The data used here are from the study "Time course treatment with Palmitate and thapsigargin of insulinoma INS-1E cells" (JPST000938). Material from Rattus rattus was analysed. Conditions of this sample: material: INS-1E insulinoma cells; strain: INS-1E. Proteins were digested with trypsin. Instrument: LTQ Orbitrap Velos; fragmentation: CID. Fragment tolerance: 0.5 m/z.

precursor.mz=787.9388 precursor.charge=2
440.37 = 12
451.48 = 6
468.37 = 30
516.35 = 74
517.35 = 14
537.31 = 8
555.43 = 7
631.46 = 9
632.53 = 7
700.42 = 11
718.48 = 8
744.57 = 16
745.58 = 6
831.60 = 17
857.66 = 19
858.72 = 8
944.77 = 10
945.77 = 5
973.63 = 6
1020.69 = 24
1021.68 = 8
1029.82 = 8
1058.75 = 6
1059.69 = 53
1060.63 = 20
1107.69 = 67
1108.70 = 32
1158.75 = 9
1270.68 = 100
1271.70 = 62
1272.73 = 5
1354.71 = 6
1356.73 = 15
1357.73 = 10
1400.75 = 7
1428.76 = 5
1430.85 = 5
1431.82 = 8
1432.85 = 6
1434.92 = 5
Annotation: y4 = 516.35, y9 = 1107.69, b6 = 1059.69, y9 isotope = 1108.70, b1 = 468.37, y8 = 1020.69, b6 isotope = 1060.63, y7 = 857.66, b4 = 831.60, y6 = 744.57, y4 isotope = 517.35, a1 = 440.37, b3-H2O = 700.42, b5 = 944.77, b7 = 1158.75, y5 = 631.46, y7 isotope = 858.72, b3 = 718.48, y8 isotope = 1021.68, b2-H2O = 537.31, b2 = 555.43, b9 = 1400.75, y6 isotope = 745.58, b5 isotope = 945.77
First choice: [iTRAQ8plex]-YSYLLDVLER
How sure: secure, 99%
Mods: an iTRAQ 8-plex tag on the N-terminus | Chemical formula: C66[13C]7H115N16[15N]O21 | Monoisotopic mass: 1573.8659 Da | Precursor mass error: -1.8 ppm | Bond coverage: 8 of 9 | Stretches of unproven order: L8-E9